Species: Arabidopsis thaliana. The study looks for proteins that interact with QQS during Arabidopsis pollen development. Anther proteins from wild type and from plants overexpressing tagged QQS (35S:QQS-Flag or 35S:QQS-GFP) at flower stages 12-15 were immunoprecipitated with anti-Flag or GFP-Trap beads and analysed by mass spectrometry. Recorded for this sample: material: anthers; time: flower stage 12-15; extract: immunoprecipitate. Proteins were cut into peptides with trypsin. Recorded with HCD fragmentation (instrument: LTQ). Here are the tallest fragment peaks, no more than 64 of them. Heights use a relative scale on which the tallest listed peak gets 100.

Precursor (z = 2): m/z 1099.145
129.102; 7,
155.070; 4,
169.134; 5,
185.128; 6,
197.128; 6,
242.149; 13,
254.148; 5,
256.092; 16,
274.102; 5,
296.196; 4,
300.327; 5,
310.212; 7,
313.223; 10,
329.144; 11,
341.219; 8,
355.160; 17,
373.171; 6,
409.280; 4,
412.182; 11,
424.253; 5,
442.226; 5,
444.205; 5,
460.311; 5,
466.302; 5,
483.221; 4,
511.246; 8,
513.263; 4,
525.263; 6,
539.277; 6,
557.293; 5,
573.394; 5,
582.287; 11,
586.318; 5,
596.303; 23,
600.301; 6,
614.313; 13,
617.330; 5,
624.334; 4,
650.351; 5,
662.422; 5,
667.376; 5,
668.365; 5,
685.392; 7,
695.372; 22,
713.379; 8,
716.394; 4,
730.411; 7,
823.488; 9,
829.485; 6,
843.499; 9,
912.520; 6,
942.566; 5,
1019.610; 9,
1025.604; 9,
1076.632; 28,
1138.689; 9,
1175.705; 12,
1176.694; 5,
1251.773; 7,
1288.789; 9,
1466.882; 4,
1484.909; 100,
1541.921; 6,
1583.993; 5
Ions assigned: y1-H2O 129.102; internal VP-CO 169.134; b2 185.128; internal VP 197.128; b3 242.149; internal VGP 254.148; internal D(+57.02)T-H2O 256.092; internal D(+57.02)T 274.102; internal VPV 296.196; internal PVL 310.212; a4 313.223; internal GVD(+57.02) 329.144; b4 341.219; internal VD(+57.02)T-H2O 355.160; internal VD(+57.02)T 373.171; internal VPVL 409.280; internal LGVD(+57.02) 442.226; y4 460.311; internal PVLVG 466.302; b5 513.263; y5 573.394; a6 586.318; b6-H2O 596.303; b6 614.313; b7-H2O 695.372; b7 713.379; y7 823.488; y9 1019.610; y10 1076.632; y11 1175.705; y12 1288.789; y14-H2O 1466.882; y14 1484.909; y15 1583.993
Assignment: ALGVD(+57.02)TVPVLVGPVSYLLLSK
Estimated probability: 90%
Alternative assignments: nothing close
Formula: C103H173N23O29
Monoisotopic mass: 2196.2770 Da
Share of listed intensity explained: 69%
Bonds covered: 13 of 20
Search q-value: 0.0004
Neutral mass: 2196.275 Da